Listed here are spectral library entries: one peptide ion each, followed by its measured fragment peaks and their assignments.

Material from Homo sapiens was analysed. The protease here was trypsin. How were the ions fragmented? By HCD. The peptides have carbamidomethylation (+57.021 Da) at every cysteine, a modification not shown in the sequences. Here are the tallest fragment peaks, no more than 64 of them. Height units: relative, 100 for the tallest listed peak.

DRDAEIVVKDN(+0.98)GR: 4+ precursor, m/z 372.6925
129.056 2
129.103 32
130.051 7
147.114 3
171.150 20 int. VV-CO
175.120 4 y1
185.166 12 int. IV-CO
197.130 4
199.146 5 int. VV
213.161 7 int. IV
228.172 5 int. VK
232.141 35 y2
246.991 3
253.143 5
255.110 6 b2-NH3
262.141 2
263.482 1 y7+++
269.980 3
270.978 3
272.138 5 b2
279.157 4
284.011 8
285.011 27
286.011 44
287.009 36
287.137 11 y5-NH3++
288.008 3
289.038 4
295.650 27 y5++
302.046 3
315.179 5
327.665 3
329.158 3 y3-H2O
330.141 3 y3-NH3
331.085 2
336.671 2 y6-NH3++
345.184 31 y6++
347.169 31 y3
355.072 14
356.072 93
357.069 100
370.138 1 b3-NH3
375.080 3
387.164 30 b3
394.719 29 y7++
430.209 10 a4
430.720 3
451.261 12 y8++
458.201 43 b4
462.197 37 y4
472.218 4 int. RDAE
506.777 3 y9-H2O++
557.302 3
559.248 18 a5
569.238 4 b5-H2O
572.286 3 y5-H2O
587.245 77 b5
590.292 40 y5
614.329 4
654.323 3
672.335 4 y6-NH3
682.319 3 b6-H2O
689.362 16 y6
700.327 12 b6
Confidence: 99%

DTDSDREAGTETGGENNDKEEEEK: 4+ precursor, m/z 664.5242
102.055 52 Imm-E
126.055 23
129.102 38 y1-H2O
130.086 25 y1-NH3
131.082 11 int. GT-CO
133.128 11
144.066 87
147.113 30 y1
159.077 12 int. GT
171.077 15
189.087 100 a2
199.071 30 b2-H2O
208.160 11
212.085 6
213.087 12 int. TE-H2O
217.082 47 b2
231.097 11 int. TE
240.134 10
258.145 30 y2-H2O
270.108 6
276.155 28 y2
279.197 11
314.098 11 b3-H2O
387.187 16 y3-H2O
405.198 10 y3
485.229 10
534.240 13 y4
544.150 11
559.247 6
567.750 18 y9++
574.287 9
574.619 10
614.857 13
615.812 11
658.633 14
660.784 18 y11++
674.274 9
680.782 6 y12-NH3++
689.291 57 y12++
699.304 6
731.301 22 y13-NH3++
739.816 42 y13++
769.659 11
775.996 10
791.381 17 y6
795.332 11 y14-H2O++
804.341 13 y14++
807.671 6
808.005 21
813.673 18 y22+++
819.311 9 b7
832.345 14
846.355 6 y15-NH3++
890.346 14 b8
894.411 11
906.409 16 y7
947.369 23 b9
961.387 18
984.845 6
1003.414 6 y8-NH3
1020.447 17 y8
1030.408 11 b10-H2O
1048.418 10 b10
1377.577 12 y12
Confidence: 99%

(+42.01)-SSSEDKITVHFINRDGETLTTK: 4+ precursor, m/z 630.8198
102.055 58 a1
110.071 68 Imm-H
120.081 21 Imm-F
129.102 71 y1-H2O
130.086 26 y1-NH3
147.113 66 y1
157.134 12
171.076 47
181.062 20
189.087 72 a2
199.071 51 b2-H2O
204.134 12
217.082 44 b2
244.132 19 int. DK
248.162 30 y2
322.158 18
349.210 20 y3
446.261 20
473.226 14
511.275 32 y13+++
511.604 33
532.311 12
583.055 12
585.290 22
585.631 28
585.958 16
591.299 22 b15+++
609.323 12
615.599 14
617.329 12
622.068 12
622.336 20
624.340 29 y11++
626.315 54 precursor-H2O++++
626.570 71 precursor-NH3++++
626.828 37
627.060 40
658.383 15 y17+++
696.718 36 y18+++
697.867 67 y12++
698.887 17
716.865 18
734.063 33
740.068 34
749.402 62 y7
750.418 24
762.739 13
763.071 22
766.409 38 y13++
766.895 51
768.729 100 y20+++
774.404 19
777.093 17
778.919 12
792.079 17
797.756 29 y21+++
798.081 64
798.429 38
816.947 16
866.456 50 y15++
866.974 31
911.420 12
923.012 22 y16++
1786.793 15
Confidence: 99%

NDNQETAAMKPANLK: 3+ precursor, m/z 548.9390
129.103 41 y1-H2O
130.087 8 y1-NH3
136.076 5
147.113 11 y1
158.093 5
174.876 5
184.072 34
185.057 6
202.083 29 a2
212.066 8 b2-H2O
213.052 13 b2-NH3
213.993 6
230.078 41 b2
231.019 5
239.095 10
243.109 6 int. NQ
271.670 6 y5++
294.953 11
306.994 6
310.068 8
313.026 7
355.164 6
436.757 9 y8++
450.402 6
453.991 8
454.975 63
464.961 9
472.274 15 y9++
492.755 23
522.799 40 y10++
524.315 8
531.921 7
540.288 8
542.333 100 y5
578.317 10 y11-H2O++
578.818 11 y11-H2O++ isotope
587.321 34 y11++
602.293 14
637.866 8
642.345 10 y12-H2O++
642.839 43 y12-NH3++
643.327 8
651.350 14 y12++
657.358 8
670.429 26 y6
699.861 11 y13-NH3++
708.370 29 y13++
722.866 8
757.372 8 y14-NH3++
762.364 11
766.369 7
770.876 40
801.464 13 y7
872.501 27 y8
943.545 12 y9
969.560 8
986.874 8
1044.597 10 y10
1173.640 11 y11
1446.178 9
1509.668 9
Confidence: 99%